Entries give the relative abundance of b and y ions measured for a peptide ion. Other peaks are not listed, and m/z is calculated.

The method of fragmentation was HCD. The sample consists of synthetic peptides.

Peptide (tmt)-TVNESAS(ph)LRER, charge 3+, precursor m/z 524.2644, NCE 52
{"mz": 175.119, "int": 0.57} = y1
{"mz": 230.635, "int": 0.03} = y3^2
{"mz": 304.162, "int": 0.21} = y2
{"mz": 331.218, "int": 1.00} = b1
{"mz": 430.286, "int": 0.59} = b2
{"mz": 544.329, "int": 0.54} = b3
{"mz": 673.372, "int": 0.15} = b4
{"mz": 760.404, "int": 0.02} = b5

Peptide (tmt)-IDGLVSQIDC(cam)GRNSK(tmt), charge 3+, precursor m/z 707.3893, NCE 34
{"mz": 343.254, "int": 0.16} = b1
{"mz": 367.230, "int": 0.01} = y4^2
{"mz": 376.276, "int": 0.19} = y1
{"mz": 395.740, "int": 0.03} = y5^2
{"mz": 458.281, "int": 0.29} = b2
{"mz": 463.308, "int": 0.07} = y2
{"mz": 475.756, "int": 1.00} = y6^2
{"mz": 515.303, "int": 0.05} = b3
{"mz": 533.269, "int": 0.03} = y7^2
{"mz": 577.351, "int": 0.09} = y3
{"mz": 589.811, "int": 0.02} = y8^2
{"mz": 628.387, "int": 0.15} = b4
{"mz": 697.356, "int": 0.10} = y10^2
{"mz": 727.455, "int": 0.14} = b5
{"mz": 746.891, "int": 0.04} = y11^2
{"mz": 772.409, "int": 0.03} = b12^2
{"mz": 803.433, "int": 0.03} = y12^2
{"mz": 814.487, "int": 0.05} = b6
{"mz": 829.430, "int": 0.02} = b13^2
{"mz": 831.943, "int": 0.23} = y13^2
{"mz": 889.457, "int": 0.13} = y14^2
{"mz": 942.546, "int": 0.05} = b7
{"mz": 1055.630, "int": 0.02} = b8
{"mz": 1065.531, "int": 0.01} = y7
{"mz": 1170.657, "int": 0.10} = b9

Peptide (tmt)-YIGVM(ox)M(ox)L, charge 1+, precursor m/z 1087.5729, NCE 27
{"mz": 393.234, "int": 0.45} = b1
{"mz": 426.173, "int": 0.15} = y3
{"mz": 506.318, "int": 0.73} = b2
{"mz": 563.339, "int": 0.32} = b3
{"mz": 662.407, "int": 1.00} = b4
{"mz": 695.347, "int": 0.23} = y6
{"mz": 809.443, "int": 0.30} = b5
{"mz": 956.478, "int": 0.21} = b6

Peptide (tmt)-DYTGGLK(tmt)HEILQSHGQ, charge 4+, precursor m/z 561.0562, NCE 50
{"mz": 147.076, "int": 0.08} = y1
{"mz": 204.098, "int": 0.07} = y2
{"mz": 341.157, "int": 0.18} = y3
{"mz": 345.197, "int": 0.59} = b1
{"mz": 428.189, "int": 0.07} = y4
{"mz": 444.255, "int": 0.15} = b8^3
{"mz": 487.270, "int": 0.17} = b9^3
{"mz": 508.260, "int": 0.25} = b2
{"mz": 524.964, "int": 0.02} = b10^3
{"mz": 556.247, "int": 0.01} = y5
{"mz": 597.350, "int": 1.00} = b7^2
{"mz": 609.308, "int": 0.11} = b3
{"mz": 665.880, "int": 0.10} = b8^2
{"mz": 666.330, "int": 0.12} = b4
{"mz": 669.331, "int": 0.02} = y6
{"mz": 723.351, "int": 0.41} = b5
{"mz": 730.401, "int": 0.06} = b9^2
{"mz": 786.943, "int": 0.01} = b10^2
{"mz": 836.435, "int": 0.10} = b6

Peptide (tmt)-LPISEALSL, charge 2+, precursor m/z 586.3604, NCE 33
{"mz": 132.102, "int": 0.09} = y1
{"mz": 219.134, "int": 0.47} = y2
{"mz": 332.218, "int": 0.03} = y3
{"mz": 343.254, "int": 0.15} = b1
{"mz": 553.391, "int": 0.25} = b3
{"mz": 640.423, "int": 0.12} = b4
{"mz": 769.466, "int": 0.54} = b5
{"mz": 840.503, "int": 1.00} = b6
{"mz": 953.587, "int": 0.26} = b7
{"mz": 1040.619, "int": 0.02} = b8

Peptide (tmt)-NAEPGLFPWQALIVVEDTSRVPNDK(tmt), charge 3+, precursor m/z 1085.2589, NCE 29
{"mz": 344.213, "int": 0.17} = b1
{"mz": 376.276, "int": 0.83} = y1
{"mz": 415.250, "int": 0.17} = b2
{"mz": 544.293, "int": 1.00} = b3
{"mz": 573.327, "int": 0.33} = y8^2
{"mz": 702.398, "int": 0.33} = y4
{"mz": 801.467, "int": 0.17} = y5
{"mz": 811.451, "int": 0.33} = b6
{"mz": 958.520, "int": 0.50} = b7
{"mz": 1148.629, "int": 0.33} = y18^2
{"mz": 1355.742, "int": 0.33} = y22^2
{"mz": 1440.747, "int": 0.50} = b11

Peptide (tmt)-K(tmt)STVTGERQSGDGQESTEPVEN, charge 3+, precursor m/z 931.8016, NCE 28
{"mz": 133.061, "int": 0.05} = y1
{"mz": 262.103, "int": 0.15} = y2
{"mz": 361.172, "int": 0.01} = y3
{"mz": 437.792, "int": 0.02} = b4^2
{"mz": 458.225, "int": 0.74} = y4
{"mz": 581.348, "int": 0.02} = b7^2
{"mz": 587.267, "int": 0.05} = y5
{"mz": 659.398, "int": 0.02} = b8^2
{"mz": 688.315, "int": 0.01} = y6
{"mz": 723.427, "int": 0.02} = b9^2
{"mz": 766.943, "int": 0.03} = b10^2
{"mz": 775.347, "int": 0.02} = y7
{"mz": 795.454, "int": 0.01} = b11^2
{"mz": 852.968, "int": 0.25} = b12^2
{"mz": 881.478, "int": 0.02} = b13^2
{"mz": 904.389, "int": 0.01} = y8
{"mz": 945.508, "int": 0.07} = b14^2
{"mz": 1010.029, "int": 0.11} = b15^2
{"mz": 1053.545, "int": 0.06} = b16^2
{"mz": 1089.469, "int": 0.02} = y10
{"mz": 1104.069, "int": 0.10} = b17^2
{"mz": 1168.590, "int": 1.00} = b18^2
{"mz": 1266.651, "int": 0.18} = b20^2
{"mz": 1331.172, "int": 0.03} = b21^2

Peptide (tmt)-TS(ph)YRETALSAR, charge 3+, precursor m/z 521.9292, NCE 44
{"mz": 175.119, "int": 1.00} = y1
{"mz": 246.156, "int": 0.11} = y2
{"mz": 259.158, "int": 0.03} = y5^2
{"mz": 331.218, "int": 0.12} = b1
{"mz": 333.188, "int": 0.34} = y3
{"mz": 409.194, "int": 0.02} = b4^2
{"mz": 446.272, "int": 0.37} = y4
{"mz": 452.254, "int": 0.05} = y8^2
{"mz": 517.309, "int": 0.47} = y5
{"mz": 533.786, "int": 0.16} = y9^2
{"mz": 618.357, "int": 0.41} = y6
{"mz": 747.400, "int": 0.27} = y7

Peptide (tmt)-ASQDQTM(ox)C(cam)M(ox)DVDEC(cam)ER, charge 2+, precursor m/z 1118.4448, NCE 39
{"mz": 175.119, "int": 0.27} = y1
{"mz": 301.207, "int": 0.37} = b1
{"mz": 304.162, "int": 0.07} = y2
{"mz": 388.239, "int": 0.21} = b2
{"mz": 464.192, "int": 0.20} = y3
{"mz": 516.298, "int": 0.17} = b3
{"mz": 593.235, "int": 0.92} = y4
{"mz": 631.325, "int": 1.00} = b4
{"mz": 708.262, "int": 0.14} = y5
{"mz": 759.383, "int": 0.24} = b5
{"mz": 807.330, "int": 0.54} = y6
{"mz": 860.431, "int": 0.21} = b6
{"mz": 922.357, "int": 0.07} = y7
{"mz": 1007.467, "int": 0.05} = b7

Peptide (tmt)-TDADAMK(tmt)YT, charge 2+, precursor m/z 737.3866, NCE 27
{"mz": 331.218, "int": 0.11} = b1
{"mz": 446.245, "int": 0.64} = b2
{"mz": 517.282, "int": 0.14} = b3
{"mz": 596.326, "int": 0.62} = b7^2
{"mz": 632.309, "int": 0.81} = b4
{"mz": 640.387, "int": 0.12} = y3
{"mz": 677.857, "int": 1.00} = b8^2
{"mz": 703.346, "int": 0.13} = b5
{"mz": 771.427, "int": 0.13} = y4
{"mz": 834.386, "int": 0.16} = b6
{"mz": 842.464, "int": 0.83} = y5
{"mz": 957.491, "int": 0.13} = y6
{"mz": 1028.528, "int": 0.63} = y7
{"mz": 1143.555, "int": 0.20} = y8